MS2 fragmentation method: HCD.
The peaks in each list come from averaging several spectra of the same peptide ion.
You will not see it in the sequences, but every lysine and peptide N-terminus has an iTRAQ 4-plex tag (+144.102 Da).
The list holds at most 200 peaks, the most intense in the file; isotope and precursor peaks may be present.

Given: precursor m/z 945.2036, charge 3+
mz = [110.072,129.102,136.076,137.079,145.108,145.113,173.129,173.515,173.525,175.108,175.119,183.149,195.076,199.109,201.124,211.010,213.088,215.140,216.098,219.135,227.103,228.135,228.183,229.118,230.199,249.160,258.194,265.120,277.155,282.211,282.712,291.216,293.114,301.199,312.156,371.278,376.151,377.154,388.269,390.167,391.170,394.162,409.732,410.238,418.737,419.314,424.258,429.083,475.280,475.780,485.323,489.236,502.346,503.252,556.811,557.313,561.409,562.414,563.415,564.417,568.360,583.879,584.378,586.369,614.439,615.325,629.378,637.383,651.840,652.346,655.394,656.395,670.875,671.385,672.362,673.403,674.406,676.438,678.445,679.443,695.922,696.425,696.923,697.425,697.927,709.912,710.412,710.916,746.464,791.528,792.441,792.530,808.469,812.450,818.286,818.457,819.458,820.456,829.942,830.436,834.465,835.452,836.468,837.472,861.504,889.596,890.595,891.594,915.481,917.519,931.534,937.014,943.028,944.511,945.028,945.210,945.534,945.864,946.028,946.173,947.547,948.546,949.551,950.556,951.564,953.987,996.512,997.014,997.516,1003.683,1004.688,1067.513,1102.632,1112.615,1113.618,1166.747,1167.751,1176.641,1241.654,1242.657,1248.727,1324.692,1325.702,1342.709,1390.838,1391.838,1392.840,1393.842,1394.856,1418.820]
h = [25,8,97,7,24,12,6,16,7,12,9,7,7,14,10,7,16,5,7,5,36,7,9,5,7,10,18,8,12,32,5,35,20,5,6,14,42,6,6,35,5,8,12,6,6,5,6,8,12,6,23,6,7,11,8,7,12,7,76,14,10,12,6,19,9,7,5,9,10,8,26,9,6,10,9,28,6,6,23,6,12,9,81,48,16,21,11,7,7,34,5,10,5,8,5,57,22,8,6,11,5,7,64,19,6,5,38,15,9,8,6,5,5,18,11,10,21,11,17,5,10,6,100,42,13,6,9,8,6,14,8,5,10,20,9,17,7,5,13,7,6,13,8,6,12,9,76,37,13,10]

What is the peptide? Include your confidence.
IINTSYLYETVPEYIVLDKK, very high

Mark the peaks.
291.216 [y1]; 563.415 [y2]; 282.211 [y2++]; 678.445 [y3]; 791.528 [y4]; 890.595 [y5]; 1003.683 [y6]; 502.346 [y6++]; 1166.747 [y7]; 583.879 [y7++]; 1392.840 [y9]; 696.923 [y9++]; 746.464 [y10++]; 861.504 [y12++]; 943.028 [y13++]; 258.194 [b1]; 371.278 [b2]; 485.323 [b3]; 586.369 [b4]; 673.403 [b5]; 836.468 [b6]; 949.551 [b7]; 1112.615 [b8]; 1241.654 [b9]; 1342.709 [b10]; 568.360 [b4-H2O]; 655.394 [b5-H2O]; 818.457 [b6-H2O]; 931.534 [b7-H2O]; 1324.692 [b10-H2O]; 230.199 [a1]; 808.469 [a6]; 945.210 [precursor+++]; 173.129 [int. TV-CO]; 199.109 [int. PE-CO]; 201.124 [int. TV]; 216.098 [int. NT]; 227.103 [int. PE]; 228.135 [int. IN]; 229.118 [int. LD]; 249.160 [int. YL-CO]; 265.120 [int. YE-CO]; 277.155 [int. YL]; 293.114 [int. YE]; 376.151 [int. YET-H2O]; 390.167 [int. PEY]; 394.162 [int. YET]; 489.236 [int. VPEY]; 503.252 [int. PEYI]; 136.076 [imm. Y]; 145.108 [cleaved tag]; 137.079 [imm. Y M+1]; 282.712 [y2++ M+1]; 377.154 [int. YET-H2O M+1]; 391.170 [int. PEY M+1]; 564.417 [y2 M+1]; 584.378 [y7++ M+1]; 656.395 [b5-H2O M+1]; 674.406 [b5 M+1]; 679.443 [y3 M+1]; 697.425 [y9++ M+1]; 697.927 [y9++ M+2]; 792.530 [y4 M+1]; 819.458 [b6-H2O M+1]; 820.456 [b6-H2O M+2]; 837.472 [b6 M+1]; 891.594 [y5 M+1]; 945.534 [precursor+++ M+1]; 945.864 [precursor+++ M+2]; 950.556 [b7 M+1]; 951.564 [b7 M+2]; 1004.688 [y6 M+1]; 1113.618 [b8 M+1]; 1167.751 [y7 M+1]; 1242.657 [b9 M+1]; 1325.702 [b10-H2O M+1]; 1393.842 [y9 M+1]; 1394.856 [y9 M+2]

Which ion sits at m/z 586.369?
m/z 586.369 is b4: the first 4 residues (IINT), charge 1+.

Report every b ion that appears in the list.
b1, b2, b3, b4, b5, b6, b7, b8, b9 and b10.

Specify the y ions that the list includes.
y1, y2, y3, y4, y5, y6, y7, y9, y10, y12 and y13.